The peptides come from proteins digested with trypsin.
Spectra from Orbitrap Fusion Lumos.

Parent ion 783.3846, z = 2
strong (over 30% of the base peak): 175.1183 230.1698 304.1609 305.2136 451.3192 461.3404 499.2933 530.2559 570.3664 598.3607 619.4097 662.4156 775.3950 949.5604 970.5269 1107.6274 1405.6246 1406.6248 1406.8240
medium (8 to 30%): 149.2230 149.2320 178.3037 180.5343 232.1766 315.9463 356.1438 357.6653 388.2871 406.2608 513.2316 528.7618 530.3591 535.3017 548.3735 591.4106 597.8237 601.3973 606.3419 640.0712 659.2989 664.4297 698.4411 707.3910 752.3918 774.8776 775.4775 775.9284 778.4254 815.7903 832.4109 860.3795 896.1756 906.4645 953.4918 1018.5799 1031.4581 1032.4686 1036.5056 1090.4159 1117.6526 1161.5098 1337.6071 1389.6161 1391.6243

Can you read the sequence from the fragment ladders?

The precursor sits at m/z 783.3846 with charge 2+, so the neutral mass is 1564.755 Da.

Here is the y series, read from the C-terminus and starting from water plus a proton (19.018):
y1 175.1183: +156.1005 = R
y2 304.1609: +129.0426 = E
y4 530.2559: +226.0950 = tentatively E + P, order unknown
y5 659.2989: +129.0430 = E
y ion 1031.4581: +372.1592 = perhaps W + W
From the end of the y ladder to the whole peptide (MH+): 534.30 = tentatively E + T, or M + V, after taking off the terminal +304.21, order unknown

b series (read from the N-terminus; start 1.007, a proton):
b1 406.2608: +405.2535 = T with the terminal +304.21
b2 535.3017: +129.0409 = E
b3 606.3419: +71.0402 = A
b4 707.3910: +101.0491 = T
b5 778.4254: +71.0344 = A
b7 1036.5056: +258.0802 = perhaps E + E

b 778.4254 plus y 659.2989 differs from the neutral mass plus two protons by 129.04 = E

From these steps alone: (+304.21)-TEATAEE[gap 226.0950]ER.

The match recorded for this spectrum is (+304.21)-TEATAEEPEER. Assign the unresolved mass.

226.0950 Da is PE, whose residues add up to 226.095.
Its calculated mass is 1564.754 Da, and the precursor gives 1564.755.

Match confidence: 0.99
Ion assignments:
| m/z | ion |
|---|---|
| 175.1183 | y1 |
| 304.1609 | y2 |
| 305.2136 | whole tag |
| 356.1438 | internal EEP |
| 406.2608 | b1 |
| 513.2316 | y4-NH3 |
| 530.2559 | y4 |
| 535.3017 | b2 |
| 606.3419 | b3 |
| 659.2989 | y5 |
| 707.3910 | b4 |
| 774.8776 | precursor-NH3++ |
| 778.4254 | b5 |
| 1031.4581 | y9 |
| 1036.5056 | b7 |